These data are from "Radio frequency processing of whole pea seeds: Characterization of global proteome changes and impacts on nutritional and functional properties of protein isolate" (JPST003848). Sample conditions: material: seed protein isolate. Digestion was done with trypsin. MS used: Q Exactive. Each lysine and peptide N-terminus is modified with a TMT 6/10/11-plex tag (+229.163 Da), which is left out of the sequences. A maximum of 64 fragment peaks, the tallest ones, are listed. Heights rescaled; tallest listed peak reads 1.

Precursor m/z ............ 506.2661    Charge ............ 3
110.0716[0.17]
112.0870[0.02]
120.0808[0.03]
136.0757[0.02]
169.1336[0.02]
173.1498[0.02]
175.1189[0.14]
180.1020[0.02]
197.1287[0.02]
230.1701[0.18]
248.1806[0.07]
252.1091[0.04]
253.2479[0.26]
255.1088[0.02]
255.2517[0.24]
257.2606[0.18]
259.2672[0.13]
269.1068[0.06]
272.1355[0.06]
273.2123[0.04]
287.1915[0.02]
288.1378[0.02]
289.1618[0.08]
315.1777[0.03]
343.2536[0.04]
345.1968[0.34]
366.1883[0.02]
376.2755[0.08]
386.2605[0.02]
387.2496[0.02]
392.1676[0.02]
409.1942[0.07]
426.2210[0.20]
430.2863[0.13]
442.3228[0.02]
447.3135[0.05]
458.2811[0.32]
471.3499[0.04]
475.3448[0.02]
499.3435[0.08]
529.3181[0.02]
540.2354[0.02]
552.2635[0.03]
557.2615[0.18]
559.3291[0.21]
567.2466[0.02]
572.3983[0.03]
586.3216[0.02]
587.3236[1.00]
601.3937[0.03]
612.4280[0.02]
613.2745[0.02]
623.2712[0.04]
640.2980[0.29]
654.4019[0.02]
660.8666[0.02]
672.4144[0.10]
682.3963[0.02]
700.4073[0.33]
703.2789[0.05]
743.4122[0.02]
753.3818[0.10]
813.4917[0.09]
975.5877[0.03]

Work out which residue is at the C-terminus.
R, arginine.

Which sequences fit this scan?
DLELLM[Oxidation]MHNR
Probability correct: 99%

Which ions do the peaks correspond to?
587.32 b3
345.20 b1
700.41 b4
458.28 b2
640.30 y5-64
559.33 a3
426.22 y3
230.17 whole tag
557.26 y4
110.07 imm. H
175.12 y1
430.29 a2
672.41 a4
753.38 y6-64
813.49 b5
289.16 y2
409.19 y6^2
272.14 y2-17
269.11 internal MH
252.11 internal HN
392.17 internal LM[Oxidation]M
682.40 b4-18
540.24 y4-17
112.09 imm. R-17

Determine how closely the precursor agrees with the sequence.
Against the calculated m/z of 506.2653, the error is +1.6 ppm.